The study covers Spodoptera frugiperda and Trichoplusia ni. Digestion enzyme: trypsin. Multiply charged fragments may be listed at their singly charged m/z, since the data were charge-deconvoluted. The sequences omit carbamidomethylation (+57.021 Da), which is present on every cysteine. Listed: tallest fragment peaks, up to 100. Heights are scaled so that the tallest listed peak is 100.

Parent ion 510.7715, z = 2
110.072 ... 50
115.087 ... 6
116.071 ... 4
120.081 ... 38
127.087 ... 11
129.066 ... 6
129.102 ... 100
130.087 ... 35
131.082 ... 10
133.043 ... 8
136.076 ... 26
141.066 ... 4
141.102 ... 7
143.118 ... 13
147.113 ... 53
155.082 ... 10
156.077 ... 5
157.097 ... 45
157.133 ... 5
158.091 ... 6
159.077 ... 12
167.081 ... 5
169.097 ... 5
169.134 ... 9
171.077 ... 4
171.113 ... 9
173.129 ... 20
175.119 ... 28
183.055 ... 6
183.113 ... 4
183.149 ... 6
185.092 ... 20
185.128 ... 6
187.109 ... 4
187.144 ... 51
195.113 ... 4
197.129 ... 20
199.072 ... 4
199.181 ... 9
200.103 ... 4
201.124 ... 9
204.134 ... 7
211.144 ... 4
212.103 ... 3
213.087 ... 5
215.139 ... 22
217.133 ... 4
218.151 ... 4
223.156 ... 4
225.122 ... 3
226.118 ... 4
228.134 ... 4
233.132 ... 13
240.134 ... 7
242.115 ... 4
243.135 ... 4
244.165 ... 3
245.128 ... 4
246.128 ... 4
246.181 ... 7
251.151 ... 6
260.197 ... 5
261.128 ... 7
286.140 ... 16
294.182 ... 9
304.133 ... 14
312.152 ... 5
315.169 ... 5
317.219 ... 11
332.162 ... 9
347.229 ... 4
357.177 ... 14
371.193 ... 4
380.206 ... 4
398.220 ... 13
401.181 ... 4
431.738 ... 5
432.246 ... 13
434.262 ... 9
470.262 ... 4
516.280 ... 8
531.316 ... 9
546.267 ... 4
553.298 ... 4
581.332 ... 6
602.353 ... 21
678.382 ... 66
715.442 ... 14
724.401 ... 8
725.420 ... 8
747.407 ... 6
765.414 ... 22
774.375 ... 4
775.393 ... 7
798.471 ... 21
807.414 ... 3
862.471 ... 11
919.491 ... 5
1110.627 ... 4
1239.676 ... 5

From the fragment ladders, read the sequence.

The neutral mass of the precursor (m/z 510.7715, 2+) is 1019.528 Da.

y series | from C-terminus | start H2O + H+ (19.018):
y1 147.113: +128.095 = K
y2 260.197: +113.084 = L/I
y3 347.229: +87.032 = S
y4 434.262: +87.033 = S
y5 581.332: +147.070 = F
y6 678.382: +97.050 = P
y7 765.414: +87.032 = S
y8 862.471: +97.057 = P
y9 919.491: +57.020 = G
Interval from the last y ion to the full peptide (MH+): 101.04 = T

So the match is TGPSPFSSLK, and its mass works out to 1019.529 Da. The ladders do not distinguish L from I.

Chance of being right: 99%
Matched peaks:
147.113 → y1
260.197 → y2
347.229 → y3
434.262 → y4
581.332 → y5
678.382 → y6
765.414 → y7
862.471 → y8
431.738 → y8^2
919.491 → y9
159.077 → b2
129.102 → y1-H2O
130.087 → y1-NH3
747.407 → y7-H2O
141.066 → b2-H2O
131.082 → a2
228.134 → a3
242.115 → internal GPS
332.162 → internal SPF
120.081 → F immonium